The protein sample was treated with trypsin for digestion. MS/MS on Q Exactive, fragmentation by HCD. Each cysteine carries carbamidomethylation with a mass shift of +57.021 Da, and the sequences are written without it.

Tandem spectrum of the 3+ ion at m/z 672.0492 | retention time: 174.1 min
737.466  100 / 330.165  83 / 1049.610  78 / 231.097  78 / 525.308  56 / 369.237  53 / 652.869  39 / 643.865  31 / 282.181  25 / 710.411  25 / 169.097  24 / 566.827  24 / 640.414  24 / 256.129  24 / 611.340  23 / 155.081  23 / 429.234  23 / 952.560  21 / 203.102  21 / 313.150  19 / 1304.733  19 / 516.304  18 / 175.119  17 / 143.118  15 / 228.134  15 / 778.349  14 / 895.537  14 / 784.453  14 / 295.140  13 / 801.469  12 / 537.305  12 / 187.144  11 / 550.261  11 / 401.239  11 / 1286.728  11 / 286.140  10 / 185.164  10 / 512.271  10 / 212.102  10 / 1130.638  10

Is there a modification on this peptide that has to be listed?
Negative.

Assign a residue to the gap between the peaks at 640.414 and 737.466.
Here the gap is 97.052, a match for proline (P) with its residue mass of 97.053.

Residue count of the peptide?
A total of 21 residues.

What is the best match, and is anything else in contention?
TEVVPALPGTPGGTPPVIVGR (0.99)

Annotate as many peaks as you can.
internal-PG (155.081), internal-PA (169.097), y(1) (175.119), a(2) (203.102), internal-PGG (212.102), b(2) (231.097), internal-PGT (256.129), internal-PAL (282.181), internal-GTPG (313.150), b(3) (330.165), y(7)++ (369.237), a(4) (401.239), b(4) (429.234), y(11)-H2O++ (516.304), y(11)++ (525.308), internal-PALPGT (537.305), y(12)-H2O++ (566.827), y(6) (640.414), y(14)-H2O++ (643.865), y(14)++ (652.869), b(7) (710.411), y(7) (737.466), y(17)-H2O++ (784.453), y(9) (895.537), y(10) (952.560), y(11) (1049.610), y(14)-H2O (1286.728), y(14) (1304.733)

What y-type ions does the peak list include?
y1, y6, y7, y9, y10, y11 and y14.

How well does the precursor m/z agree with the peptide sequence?
The theoretical value, m/z 672.0492, yields a relative error of -0.1 ppm.

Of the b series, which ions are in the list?
b2, b3, b4 and b7.

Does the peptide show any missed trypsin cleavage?
Missed sites: 0.